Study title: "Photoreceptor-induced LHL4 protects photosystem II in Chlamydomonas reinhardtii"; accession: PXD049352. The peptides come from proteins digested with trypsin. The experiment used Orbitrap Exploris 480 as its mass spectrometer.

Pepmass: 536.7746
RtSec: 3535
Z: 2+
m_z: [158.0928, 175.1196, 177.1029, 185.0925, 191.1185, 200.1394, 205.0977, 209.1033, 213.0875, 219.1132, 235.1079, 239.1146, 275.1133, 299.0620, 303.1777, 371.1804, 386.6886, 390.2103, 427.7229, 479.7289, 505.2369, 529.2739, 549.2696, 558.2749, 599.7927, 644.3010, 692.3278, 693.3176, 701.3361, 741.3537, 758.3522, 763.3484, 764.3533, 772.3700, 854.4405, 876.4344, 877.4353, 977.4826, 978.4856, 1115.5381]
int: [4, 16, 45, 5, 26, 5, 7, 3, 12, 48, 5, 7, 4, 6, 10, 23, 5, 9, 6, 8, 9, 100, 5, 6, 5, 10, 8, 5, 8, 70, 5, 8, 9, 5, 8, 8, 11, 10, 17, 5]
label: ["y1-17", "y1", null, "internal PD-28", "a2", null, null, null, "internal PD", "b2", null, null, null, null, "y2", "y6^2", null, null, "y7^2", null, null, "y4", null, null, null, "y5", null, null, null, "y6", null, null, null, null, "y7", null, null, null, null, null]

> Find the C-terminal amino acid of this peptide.
Arginine, i.e. R.

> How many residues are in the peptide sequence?
Residue count: 9.

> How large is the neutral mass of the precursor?
Neutral mass = 2 × (m/z − 1.00728) = 1071.535 Da.

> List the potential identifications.
FALPDPEQR, 99%

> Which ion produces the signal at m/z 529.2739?
The ion y4 accounts for m/z 529.2739: the last 4 residues (PEQR), charge 1+.

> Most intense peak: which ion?
m/z 529.2739 = y4; the last 4 residues (PEQR), charge 1+.

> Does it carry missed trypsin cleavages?
There are none.